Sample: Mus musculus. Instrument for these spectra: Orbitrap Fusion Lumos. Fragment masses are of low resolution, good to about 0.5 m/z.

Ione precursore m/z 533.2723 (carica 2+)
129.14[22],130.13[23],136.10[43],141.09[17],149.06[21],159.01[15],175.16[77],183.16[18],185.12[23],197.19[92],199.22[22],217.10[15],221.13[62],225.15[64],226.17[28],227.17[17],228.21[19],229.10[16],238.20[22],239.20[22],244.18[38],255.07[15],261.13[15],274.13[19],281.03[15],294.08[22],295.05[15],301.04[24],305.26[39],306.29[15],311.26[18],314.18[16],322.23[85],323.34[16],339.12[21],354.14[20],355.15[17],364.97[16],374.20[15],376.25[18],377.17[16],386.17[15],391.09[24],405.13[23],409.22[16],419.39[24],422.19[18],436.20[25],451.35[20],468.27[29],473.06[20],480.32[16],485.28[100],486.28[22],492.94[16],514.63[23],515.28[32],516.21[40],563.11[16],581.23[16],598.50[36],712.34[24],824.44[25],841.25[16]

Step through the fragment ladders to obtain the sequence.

Precursor (2+) at m/z 533.2723: neutral mass 1064.530 Da.

y-ion ladder, read starting at the C-terminus, from H2O plus a proton (19.018):
y1 175.16: +156.14 = R
y2 322.23: +147.07 = F
y3 485.28: +163.05 = Y
y4 598.50: +113.22 = L/I
y5 712.34: +113.84 = N
The whole peptide (MH+) lies 353.20 above the last y ion, matching an open gap

b series (read from the N-terminus; start 1.007, a proton):
b2 225.15: +224.14 = possibly H + S (order not shown)
b3 354.14: +128.99 = E
b4 468.27: +114.13 = N

So far the sequence reads [gap 224.14]ENLYFR, with masses in place of the unread parts. Each L may be isoleucine.

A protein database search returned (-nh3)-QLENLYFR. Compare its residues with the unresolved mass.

(-nh3)-QL weighs 224.116, for the gap of 224.14.
Calculated mass 1064.529 Da; observed 1064.530 Da.

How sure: 99%
Peak labels:
  136.10 imm Y
  175.16 y1
  197.19 a2
  225.15 b2
  322.23 y2
  354.14 b3
  468.27 b4
  485.28 y3
  486.28 y3 M+1
  598.50 y4
  712.34 y5
  824.44 y6-NH3